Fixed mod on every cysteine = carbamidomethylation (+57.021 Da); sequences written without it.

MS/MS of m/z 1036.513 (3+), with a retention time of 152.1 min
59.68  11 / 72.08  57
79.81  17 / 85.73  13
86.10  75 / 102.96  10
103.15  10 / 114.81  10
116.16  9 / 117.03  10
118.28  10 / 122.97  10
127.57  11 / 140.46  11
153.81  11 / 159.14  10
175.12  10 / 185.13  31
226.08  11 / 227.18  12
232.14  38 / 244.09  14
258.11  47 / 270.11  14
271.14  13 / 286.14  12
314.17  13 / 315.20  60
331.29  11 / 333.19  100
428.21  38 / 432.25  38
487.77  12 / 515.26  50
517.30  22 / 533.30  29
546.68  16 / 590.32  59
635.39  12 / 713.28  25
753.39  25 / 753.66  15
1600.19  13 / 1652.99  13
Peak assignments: 175.12 is y1 +R, 232.14 is y2 +G, 333.19 is y3 +T, 432.25 is y4 +V, 533.30 is y5 +T, 590.32 is y6 +G, 753.39 is y7 +Y, 271.14 is b4, 515.26 is b6 +PF, 258.11 is int(QE), 286.14 is int(VGE), 72.08 is immonium V, 86.10 is immonium L/I
Best candidate: VGGGPFPTEDLATVGETLQEVGAEYGTVTGR [90%]
Mods: none; Elemental formula: C135H211N35O49; Theoretical neutral mass: 3106.5095 Da; Matched intensity: 53%; Bonds covered: 9 of 30; Protein match: Adenylosuccinate synthetase (CNAG_02858, J9VI09); Protein positions: 278-308; Precursor neutral mass: 3106.517 Da; Residues whose order the peaks leave open: V1-G4, P5-F6, P7-E24
Probable second peptide in the scan: LAENPNVSVLLVEAGVNNPSEITDITTPAK (3+), giving 185.13 is b2, 314.17 is b3, 315.20 is y3, 428.21 is b4, 517.30 is y5

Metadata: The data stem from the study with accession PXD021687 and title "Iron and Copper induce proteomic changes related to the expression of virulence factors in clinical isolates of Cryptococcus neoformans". The biological source of the sample is Cryptococcus neoformans VNI. Conditions of this sample: strain: clinical isolate 2807 (VNI); material: cytoplasmic protein extract of yeast cells; medium: minimal medium. The digestion used trypsin. Mass spectrometer used: Q Exactive HF.